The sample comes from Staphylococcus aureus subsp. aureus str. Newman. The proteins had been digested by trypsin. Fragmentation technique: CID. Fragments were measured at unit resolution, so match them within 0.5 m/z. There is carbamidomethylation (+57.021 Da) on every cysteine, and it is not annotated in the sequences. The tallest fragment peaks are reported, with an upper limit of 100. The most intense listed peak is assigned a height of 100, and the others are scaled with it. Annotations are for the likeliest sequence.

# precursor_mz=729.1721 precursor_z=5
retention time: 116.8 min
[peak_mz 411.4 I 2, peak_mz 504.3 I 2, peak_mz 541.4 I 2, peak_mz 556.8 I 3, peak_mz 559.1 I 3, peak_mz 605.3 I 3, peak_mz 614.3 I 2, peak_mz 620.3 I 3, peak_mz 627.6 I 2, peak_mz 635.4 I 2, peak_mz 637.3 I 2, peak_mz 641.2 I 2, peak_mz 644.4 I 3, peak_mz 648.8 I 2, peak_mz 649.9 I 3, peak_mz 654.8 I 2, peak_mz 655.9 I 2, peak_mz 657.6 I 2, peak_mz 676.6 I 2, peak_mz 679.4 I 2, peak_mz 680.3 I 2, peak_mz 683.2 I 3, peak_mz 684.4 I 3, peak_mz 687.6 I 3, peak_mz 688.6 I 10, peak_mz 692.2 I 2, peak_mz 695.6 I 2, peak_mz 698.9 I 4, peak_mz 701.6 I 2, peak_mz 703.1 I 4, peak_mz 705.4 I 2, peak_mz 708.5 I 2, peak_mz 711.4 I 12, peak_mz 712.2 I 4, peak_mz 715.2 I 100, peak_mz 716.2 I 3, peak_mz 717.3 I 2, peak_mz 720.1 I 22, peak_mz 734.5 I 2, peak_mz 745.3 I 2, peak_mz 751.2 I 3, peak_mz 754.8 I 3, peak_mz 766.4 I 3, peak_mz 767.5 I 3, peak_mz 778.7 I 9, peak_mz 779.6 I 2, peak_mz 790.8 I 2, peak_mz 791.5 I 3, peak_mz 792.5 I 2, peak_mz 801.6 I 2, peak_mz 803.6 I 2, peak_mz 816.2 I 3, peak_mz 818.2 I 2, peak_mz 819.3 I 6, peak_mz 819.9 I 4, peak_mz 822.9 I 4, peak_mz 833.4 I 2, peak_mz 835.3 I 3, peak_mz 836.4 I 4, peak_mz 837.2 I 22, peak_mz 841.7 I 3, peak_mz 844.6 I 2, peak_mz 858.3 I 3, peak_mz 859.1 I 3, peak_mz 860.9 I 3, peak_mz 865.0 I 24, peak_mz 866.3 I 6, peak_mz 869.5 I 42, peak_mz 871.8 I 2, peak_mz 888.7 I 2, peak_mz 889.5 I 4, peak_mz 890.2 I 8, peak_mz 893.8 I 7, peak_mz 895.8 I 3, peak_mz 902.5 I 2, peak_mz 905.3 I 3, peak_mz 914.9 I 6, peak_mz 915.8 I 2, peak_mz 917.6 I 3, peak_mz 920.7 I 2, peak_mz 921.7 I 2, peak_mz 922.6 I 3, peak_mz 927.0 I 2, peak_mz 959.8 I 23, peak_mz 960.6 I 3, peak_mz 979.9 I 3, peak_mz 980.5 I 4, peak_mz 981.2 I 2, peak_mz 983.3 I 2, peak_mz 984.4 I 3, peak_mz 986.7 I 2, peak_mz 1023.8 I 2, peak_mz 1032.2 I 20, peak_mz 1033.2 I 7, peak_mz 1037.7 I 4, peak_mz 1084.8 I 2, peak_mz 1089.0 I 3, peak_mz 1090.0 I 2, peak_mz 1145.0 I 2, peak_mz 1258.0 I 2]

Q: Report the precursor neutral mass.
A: 3640.824 Da, found by subtracting 1.00728 from the m/z and multiplying the difference by 5.

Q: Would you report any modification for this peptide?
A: Yes, the peptide bears a heavy SILAC label on K27 and a heavy SILAC label on K31.

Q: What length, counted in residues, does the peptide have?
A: It has 31 residues.

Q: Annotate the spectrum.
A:
- y6+, 778.7
- y17++, 1032.2
- y17+++, 688.6
- y24+++, 959.8
- b7+, 766.4
- y18-H2O+++, 720.1
- y6+ isotope, 779.6

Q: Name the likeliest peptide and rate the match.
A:
1. APEAYPHPIYNNVLPHIDVFLENGYTK[+8.0142]EEQK[+8.0142], high, 99%

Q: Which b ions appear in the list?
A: b7.

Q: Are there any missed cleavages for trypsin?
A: No, none.